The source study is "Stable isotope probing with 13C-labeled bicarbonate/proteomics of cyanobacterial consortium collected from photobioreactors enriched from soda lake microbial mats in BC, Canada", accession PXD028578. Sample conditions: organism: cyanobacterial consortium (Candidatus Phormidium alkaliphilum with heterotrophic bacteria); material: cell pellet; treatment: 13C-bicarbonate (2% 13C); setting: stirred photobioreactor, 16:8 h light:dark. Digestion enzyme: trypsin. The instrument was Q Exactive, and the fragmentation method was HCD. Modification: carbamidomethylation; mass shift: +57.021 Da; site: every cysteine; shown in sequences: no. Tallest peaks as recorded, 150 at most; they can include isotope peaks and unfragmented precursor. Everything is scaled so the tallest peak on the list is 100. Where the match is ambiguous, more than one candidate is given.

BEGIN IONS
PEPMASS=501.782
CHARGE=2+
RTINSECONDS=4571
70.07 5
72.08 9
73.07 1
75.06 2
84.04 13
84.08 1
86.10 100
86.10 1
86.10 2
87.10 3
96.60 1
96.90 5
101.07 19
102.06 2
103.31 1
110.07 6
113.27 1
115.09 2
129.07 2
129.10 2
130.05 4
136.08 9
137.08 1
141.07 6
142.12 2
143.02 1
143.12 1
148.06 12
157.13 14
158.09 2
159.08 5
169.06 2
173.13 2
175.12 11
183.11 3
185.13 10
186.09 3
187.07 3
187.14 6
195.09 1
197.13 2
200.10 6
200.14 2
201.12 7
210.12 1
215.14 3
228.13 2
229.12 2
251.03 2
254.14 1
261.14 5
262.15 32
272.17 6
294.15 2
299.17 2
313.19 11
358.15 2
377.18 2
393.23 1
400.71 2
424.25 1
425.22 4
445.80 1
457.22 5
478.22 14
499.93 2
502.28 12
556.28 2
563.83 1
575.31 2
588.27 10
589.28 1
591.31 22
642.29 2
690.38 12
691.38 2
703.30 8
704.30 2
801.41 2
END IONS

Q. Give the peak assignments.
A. 175.12 [y1], 262.15 [y2], 377.18 [y3], 478.22 [y4], 591.31 [y5], 690.38 [y6], 185.13 [b2], 313.19 [b3], 158.09 [y1-NH3], 801.41 [y7-NH3], 400.71 [y7-H2O^2+], 157.13 [a2], 187.14 [internal LT-CO], 197.13 [internal LT-H2O], 200.10 [internal AQ], 200.14 [internal QV-CO], 215.14 [internal LT], 228.13 [internal QV], 299.17 [internal AQV], 72.08 [immonium V], 84.04 [immonium Q-NH3], 86.10 [immonium L/I], 101.07 [immonium Q], 87.10 [immonium L/I 13C], 691.38 [y6 13C]

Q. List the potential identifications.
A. IAQVLTDSR (firm)

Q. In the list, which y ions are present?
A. y1, y2, y3, y4, y5 and y6.